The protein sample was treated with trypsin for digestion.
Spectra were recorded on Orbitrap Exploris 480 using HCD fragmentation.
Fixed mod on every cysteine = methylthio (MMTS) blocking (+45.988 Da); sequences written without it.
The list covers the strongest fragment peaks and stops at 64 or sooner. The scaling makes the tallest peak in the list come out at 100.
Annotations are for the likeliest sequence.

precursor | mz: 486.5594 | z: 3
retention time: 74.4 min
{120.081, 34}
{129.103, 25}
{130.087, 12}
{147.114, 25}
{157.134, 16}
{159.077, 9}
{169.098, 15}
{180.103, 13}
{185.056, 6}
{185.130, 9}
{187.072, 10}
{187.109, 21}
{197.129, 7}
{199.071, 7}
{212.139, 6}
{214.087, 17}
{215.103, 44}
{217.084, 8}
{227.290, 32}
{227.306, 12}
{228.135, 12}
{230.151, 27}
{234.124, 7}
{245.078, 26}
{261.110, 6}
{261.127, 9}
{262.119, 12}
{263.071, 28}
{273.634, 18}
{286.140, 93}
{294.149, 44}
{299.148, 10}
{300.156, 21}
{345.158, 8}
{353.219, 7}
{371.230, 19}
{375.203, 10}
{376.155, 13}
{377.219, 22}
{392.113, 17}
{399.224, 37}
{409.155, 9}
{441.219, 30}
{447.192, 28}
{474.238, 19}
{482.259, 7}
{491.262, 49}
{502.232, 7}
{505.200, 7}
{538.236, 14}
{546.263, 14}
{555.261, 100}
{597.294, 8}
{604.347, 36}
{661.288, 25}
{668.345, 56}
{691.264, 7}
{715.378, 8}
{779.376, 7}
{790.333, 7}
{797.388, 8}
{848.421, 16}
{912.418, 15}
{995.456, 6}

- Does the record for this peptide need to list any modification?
  Yes. Modification entry: oxidation on M5 and oxidation on M11.

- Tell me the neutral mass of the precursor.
  Take the m/z, subtract 1.00728, multiply what remains by 3, and you get 1456.656 Da.

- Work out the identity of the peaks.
  y1 147.114
y2 294.149
y3 441.219
y4 555.261
y5 668.345
y6 797.388
y7 912.418
b2 215.103
b3 286.140
b4 399.224
b5 546.263
b6 661.288
b7 790.333
y1-18 129.103
y1-17 130.087
y2-64 230.151
y3-64 377.219
y4-64 491.262
y4-17 538.236
y5-64 604.347
y6-18 779.376
y7-64 848.421
y8-64 995.456
b5-64 482.259
b6-64 597.294
a2 187.109
a4 371.230
int. AL-28 157.134
int. DA-28 159.077
int. AL 185.130
int. DA 187.072
int. DE-28 217.084
int. IN 228.135
int. NF-28 234.124
int. DE 245.078
int. LM(ox) 261.127
int. NF 262.119
int. M(ox)D 263.071
int. DAL 300.156
int. INF 375.203
int. LM(ox)D 376.155
int. M(ox)DE 392.113
int. NFM(ox) 409.155
int. DALM(ox) 447.192
int. LM(ox)DE 505.200
F immonium 120.081

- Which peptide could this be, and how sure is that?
  VDALM(ox)DEINFM(ox)K (very strong)

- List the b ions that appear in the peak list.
  b2, b3, b4, b5, b6 and b7.

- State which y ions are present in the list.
  y1, y2, y3, y4, y5, y6 and y7.